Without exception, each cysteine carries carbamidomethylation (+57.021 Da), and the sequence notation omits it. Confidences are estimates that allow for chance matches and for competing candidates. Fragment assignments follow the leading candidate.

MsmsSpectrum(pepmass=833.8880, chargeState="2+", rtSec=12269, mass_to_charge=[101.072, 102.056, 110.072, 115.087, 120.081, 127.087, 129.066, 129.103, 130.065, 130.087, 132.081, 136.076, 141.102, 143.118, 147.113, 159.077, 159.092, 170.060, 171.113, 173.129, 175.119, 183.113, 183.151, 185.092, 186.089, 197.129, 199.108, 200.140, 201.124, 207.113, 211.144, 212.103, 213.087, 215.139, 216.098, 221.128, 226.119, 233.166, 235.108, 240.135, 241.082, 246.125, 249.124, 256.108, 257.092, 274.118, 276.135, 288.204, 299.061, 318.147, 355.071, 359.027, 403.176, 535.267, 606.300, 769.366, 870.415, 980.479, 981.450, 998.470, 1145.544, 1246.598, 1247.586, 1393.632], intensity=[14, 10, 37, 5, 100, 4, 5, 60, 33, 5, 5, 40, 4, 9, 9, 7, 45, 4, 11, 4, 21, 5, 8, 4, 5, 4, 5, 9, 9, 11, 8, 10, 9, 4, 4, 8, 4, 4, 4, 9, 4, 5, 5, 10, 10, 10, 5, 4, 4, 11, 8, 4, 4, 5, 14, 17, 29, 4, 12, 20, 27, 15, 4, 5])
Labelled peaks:
- 101.072: imm Q
- 120.081: imm F
- 136.076: imm Y
- 159.092: imm W
- 173.129: internal LS-CO
- 175.119: y1
- 183.113: internal LS-H2O
- 201.124: internal LS
- 207.113: internal SF-CO
- 221.128: internal FT-CO
- 235.108: internal SF
- 246.125: a2
- 249.124: internal FT
- 256.108: b2-H2O
- 274.118: b2
- 276.135: internal FQ
- 403.176: b3-H2O
- 535.267: y4
- 606.300: y5
- 769.366: y6
- 870.415: y7
- 981.450: y8-NH3
- 998.470: y8
- 1145.544: y9
- 1246.598: y10
What it could be:
1. WSFTFQTYACLSR (confidence 99%)
Mods: only the fixed ones
Cleavages seen: 9 of 12
Protein match: Deoxycytidine kinase (DCK, P27707)

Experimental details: Organism(s): Homo sapiens. Recorded for this sample: material: peripheral blood mononuclear cells; treatment: inflammatory stimulation; extract: cytoplasmic protein fraction; method: Q Exactive, shotgun LC-MS/MS. The protease here was trypsin. The data were collected using HCD fragmentation.